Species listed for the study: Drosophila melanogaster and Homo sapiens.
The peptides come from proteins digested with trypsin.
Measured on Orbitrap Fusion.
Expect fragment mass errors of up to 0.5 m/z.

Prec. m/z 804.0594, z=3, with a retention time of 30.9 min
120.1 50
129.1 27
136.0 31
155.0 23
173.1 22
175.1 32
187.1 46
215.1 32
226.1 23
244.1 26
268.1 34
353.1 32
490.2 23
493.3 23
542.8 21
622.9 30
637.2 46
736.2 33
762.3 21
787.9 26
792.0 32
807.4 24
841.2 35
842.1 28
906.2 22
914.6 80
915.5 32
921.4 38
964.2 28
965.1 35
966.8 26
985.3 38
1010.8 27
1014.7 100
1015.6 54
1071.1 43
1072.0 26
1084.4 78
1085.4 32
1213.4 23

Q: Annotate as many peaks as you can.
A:
y1 +R: 175.1
y3 +WE: 490.2
y4 +F: 637.2
y5 +V: 736.2
y6 +A: 807.4
y7 +N: 921.4
y9 +EY: 1213.4
b2 +DV: 215.1
b9: 985.3
b9++: 493.3
a2: 187.1
b10++ or y8++: 542.8
y8 or b10: 1084.4
immonium F: 120.1
immonium Y: 136.0

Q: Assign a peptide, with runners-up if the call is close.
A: DVEGKTPEEVIEYNAVFWER
Conf.: high

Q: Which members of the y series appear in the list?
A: y1, y3, y4, y5, y6, y7 and y9.

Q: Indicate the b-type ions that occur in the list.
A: b2 and b9.

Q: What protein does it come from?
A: Chromatin-remodeling complex ATPase chain Iswi (Iswi, Q24368, Drosophila melanogaster), residues 826 to 845.